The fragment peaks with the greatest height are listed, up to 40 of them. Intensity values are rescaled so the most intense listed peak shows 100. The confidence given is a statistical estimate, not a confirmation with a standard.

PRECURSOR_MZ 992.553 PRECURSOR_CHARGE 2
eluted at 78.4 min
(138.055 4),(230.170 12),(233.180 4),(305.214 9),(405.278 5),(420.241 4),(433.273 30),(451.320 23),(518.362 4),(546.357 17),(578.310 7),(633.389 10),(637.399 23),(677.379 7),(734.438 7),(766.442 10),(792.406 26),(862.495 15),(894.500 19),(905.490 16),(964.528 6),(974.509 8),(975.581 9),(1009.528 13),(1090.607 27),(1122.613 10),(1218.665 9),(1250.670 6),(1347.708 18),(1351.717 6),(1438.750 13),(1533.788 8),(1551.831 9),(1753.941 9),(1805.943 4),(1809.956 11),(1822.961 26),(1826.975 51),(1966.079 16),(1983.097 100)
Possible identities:
1) [+304.2071]-QISTQLDQEWK[+304.2071] | 0.99
Modified residues: a TMTpro tag on the N-terminus and a TMTpro tag on K11
Chemical formula: C76[13C]14H144N18[15N]4O27
Theoretical neutral mass: 1983.0922 Da
Share of listed intensity explained: 49%
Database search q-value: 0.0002
Source protein: Kalirin (Kalrn, P97924)
Location: 373-383
Neutral mass: 1983.091 Da
Residues the ladder does not order: none
Peak labels: [(305.214, "intact tag"), (405.278, "a1"), (433.273, "b1"), (451.320, "y1"), (518.362, "a2"), (546.357, "b2"), (633.389, "b3"), (637.399, "y2"), (734.438, "b4"), (766.442, "y3"), (862.495, "b5"), (894.500, "y4"), (975.581, "b6"), (1009.528, "y5"), (1090.607, "b7"), (1122.613, "y6"), (1218.665, "b8"), (1250.670, "y7"), (1347.708, "b9"), (1351.717, "y8"), (1438.750, "y9"), (1533.788, "b10"), (1551.831, "y10")]

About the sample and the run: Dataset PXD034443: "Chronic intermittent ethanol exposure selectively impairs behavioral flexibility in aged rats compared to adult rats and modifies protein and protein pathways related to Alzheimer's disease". Organism(s): Rattus norvegicus. Conditions of this sample: material: hippocampus; time: young adult (8 weeks old at start); tmt mix: ethanol gavage and water gavage rats; fraction: 1. Digest: trypsin. The instrument was Q Exactive HF.